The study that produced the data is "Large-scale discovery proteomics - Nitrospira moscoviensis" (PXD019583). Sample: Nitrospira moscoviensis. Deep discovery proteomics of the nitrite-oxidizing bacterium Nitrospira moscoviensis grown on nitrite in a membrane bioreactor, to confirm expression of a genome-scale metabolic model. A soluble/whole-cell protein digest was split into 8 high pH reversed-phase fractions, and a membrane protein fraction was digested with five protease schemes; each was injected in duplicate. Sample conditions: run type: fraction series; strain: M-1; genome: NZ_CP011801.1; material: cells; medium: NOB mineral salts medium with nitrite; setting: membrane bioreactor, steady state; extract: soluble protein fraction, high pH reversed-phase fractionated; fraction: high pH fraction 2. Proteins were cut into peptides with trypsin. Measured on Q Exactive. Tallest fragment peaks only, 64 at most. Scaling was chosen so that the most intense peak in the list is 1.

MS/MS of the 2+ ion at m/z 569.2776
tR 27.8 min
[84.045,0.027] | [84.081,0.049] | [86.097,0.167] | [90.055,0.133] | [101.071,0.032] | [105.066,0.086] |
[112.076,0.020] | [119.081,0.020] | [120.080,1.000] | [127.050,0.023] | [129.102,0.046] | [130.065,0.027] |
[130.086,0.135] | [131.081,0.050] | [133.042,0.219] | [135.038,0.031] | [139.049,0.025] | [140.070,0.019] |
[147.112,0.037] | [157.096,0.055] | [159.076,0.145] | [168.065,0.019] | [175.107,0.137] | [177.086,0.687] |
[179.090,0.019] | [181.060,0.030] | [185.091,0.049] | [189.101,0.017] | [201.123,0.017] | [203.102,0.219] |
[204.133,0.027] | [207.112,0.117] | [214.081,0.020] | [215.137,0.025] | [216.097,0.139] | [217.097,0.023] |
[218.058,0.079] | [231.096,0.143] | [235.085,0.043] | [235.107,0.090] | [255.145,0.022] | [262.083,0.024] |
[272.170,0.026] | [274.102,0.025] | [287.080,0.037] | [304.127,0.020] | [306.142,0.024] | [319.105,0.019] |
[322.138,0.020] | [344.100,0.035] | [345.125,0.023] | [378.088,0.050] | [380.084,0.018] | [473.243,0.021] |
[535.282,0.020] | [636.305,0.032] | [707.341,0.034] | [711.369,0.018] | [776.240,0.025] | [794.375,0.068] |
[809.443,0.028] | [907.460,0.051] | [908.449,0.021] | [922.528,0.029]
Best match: TELSAYSNPR
Assignment confidence: almost certain
Formula: C48H76N14O18; Mass error: -4.9 ppm; Share of listed intensity explained: 16%; Bond coverage: 6 of 9; From protein: DNA gyrase subunit A (gyrA, A0A0K2G694); Residues: 624-633; Neutral mass: 1136.541 Da
Identified fragments:
mz,ion
84.045,Imm-E-H2O
86.097,Imm-L/I
203.102,a2
231.096,b2
255.145,y2-NH3
272.170,y2
473.243,y4
636.305,y5
707.341,y6
794.375,y7
907.460,y8